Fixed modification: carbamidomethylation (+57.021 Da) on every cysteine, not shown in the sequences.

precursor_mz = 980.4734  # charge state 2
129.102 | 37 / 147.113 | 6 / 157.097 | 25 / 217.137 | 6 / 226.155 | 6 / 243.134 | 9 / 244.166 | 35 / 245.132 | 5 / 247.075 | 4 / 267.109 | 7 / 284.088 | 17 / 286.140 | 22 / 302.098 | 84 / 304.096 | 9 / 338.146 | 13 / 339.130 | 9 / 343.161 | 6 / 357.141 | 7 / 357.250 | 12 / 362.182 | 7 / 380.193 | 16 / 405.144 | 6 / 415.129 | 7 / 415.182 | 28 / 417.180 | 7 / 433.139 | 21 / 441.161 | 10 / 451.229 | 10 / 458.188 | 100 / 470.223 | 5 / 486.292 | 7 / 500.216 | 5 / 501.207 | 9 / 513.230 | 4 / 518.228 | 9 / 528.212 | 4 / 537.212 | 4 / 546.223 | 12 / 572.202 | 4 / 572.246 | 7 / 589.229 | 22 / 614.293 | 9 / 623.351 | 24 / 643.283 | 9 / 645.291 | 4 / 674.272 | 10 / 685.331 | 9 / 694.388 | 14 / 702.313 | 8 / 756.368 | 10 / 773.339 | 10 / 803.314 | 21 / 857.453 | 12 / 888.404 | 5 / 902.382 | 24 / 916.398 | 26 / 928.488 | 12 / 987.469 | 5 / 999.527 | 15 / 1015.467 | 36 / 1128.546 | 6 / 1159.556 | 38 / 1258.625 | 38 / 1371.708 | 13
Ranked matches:
1. (+43.01)-IEGDMIVCAAYAHELPK [confident]
PTMs: carbamylation on the N-terminus
Molecular formula: C85H134N22O27S2
Mass error: +4.7 ppm
Bond coverage: 16 of 16
Neutral mass: 1958.932 Da
Fragment matches:
129.102,a1
147.113,y1
157.097,b1
217.137,internal MI-CO
226.155,y2-H2O
243.134,internal EL
244.166,y2
245.132,internal MI
247.075,internal DM
267.109,internal HE
284.088,internal EGD-H2O
286.140,b2
302.098,internal EGD
304.096,internal GDM
338.146,internal AHE
343.161,b3
357.250,y3
362.182,internal HEL-H2O
380.193,internal HEL
417.180,internal GDMI
433.139,internal EGDM
451.229,internal AHEL
458.188,b4
486.292,y4
501.207,internal YAHE
589.229,b5
623.351,y5
694.388,y6
702.313,b6
857.453,y7
928.488,y8
999.527,y9
1159.556,y10
1258.625,y11
1371.708,y12

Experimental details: Sample: Homo sapiens. Proteolytic enzyme: trypsin. Fragmentation was done with HCD.